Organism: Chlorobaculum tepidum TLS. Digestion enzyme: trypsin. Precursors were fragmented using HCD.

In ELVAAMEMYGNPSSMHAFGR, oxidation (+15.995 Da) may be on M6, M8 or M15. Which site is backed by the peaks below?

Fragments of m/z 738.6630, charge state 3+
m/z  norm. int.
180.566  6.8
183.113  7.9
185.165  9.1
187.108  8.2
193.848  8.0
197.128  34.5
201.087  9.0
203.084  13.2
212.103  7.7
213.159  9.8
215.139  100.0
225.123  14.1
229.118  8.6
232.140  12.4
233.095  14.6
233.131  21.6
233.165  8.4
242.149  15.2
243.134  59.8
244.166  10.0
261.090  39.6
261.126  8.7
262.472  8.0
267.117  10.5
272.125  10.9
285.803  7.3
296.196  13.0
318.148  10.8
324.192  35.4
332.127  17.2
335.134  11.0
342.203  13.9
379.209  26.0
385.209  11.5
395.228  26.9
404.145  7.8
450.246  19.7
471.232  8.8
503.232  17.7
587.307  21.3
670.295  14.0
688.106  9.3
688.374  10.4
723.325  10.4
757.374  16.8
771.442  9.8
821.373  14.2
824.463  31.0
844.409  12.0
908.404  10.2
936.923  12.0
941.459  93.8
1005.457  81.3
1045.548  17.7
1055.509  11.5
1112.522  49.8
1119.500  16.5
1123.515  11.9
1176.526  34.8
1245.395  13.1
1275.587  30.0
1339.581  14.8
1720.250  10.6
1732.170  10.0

site: M15 | peptide: ELVAAMEMYGNPSSM[+15.9949]HAFGR. Ion(s) y9++ at 503.232, y9 at 1005.457 and y11 at 1176.526: match for M15, no match for M8. The observation of y9++ at 503.232, y9 at 1005.457 and y11 at 1176.526 is consistent with M15 and inconsistent with M6.

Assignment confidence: secure
Ion assignments:
- 232.14: y2
- 379.21: y3
- 450.25: y4
- 587.31: y5
- 821.37: y7
- 908.40: y8
- 1005.46: y9
- 503.23: y9++
- 1119.50: y10
- 1176.53: y11
- 1339.58: y12
- 670.30: y12++
- 243.13: b2
- 342.20: b3
- 757.37: y7-CH4SO
- 844.41: y8-CH4SO
- 941.46: y9-CH4SO
- 471.23: y9-CH4SO++
- 1055.51: y10-CH4SO
- 1112.52: y11-CH4SO
- 1275.59: y12-CH4SO
- 225.12: b2-H2O
- 324.19: b3-H2O
- 395.23: b4-H2O
- 215.14: a2
- 185.17: internal-LV-CO
- 203.08: internal-AM
- 212.10: internal-NP
- 213.16: internal-LV
- 233.10: internal-ME-CO
- 242.15: internal-VAA
- 261.09: internal-ME
- 272.13: internal-PSS
- 332.13: internal-AME
- 335.13: internal-YGN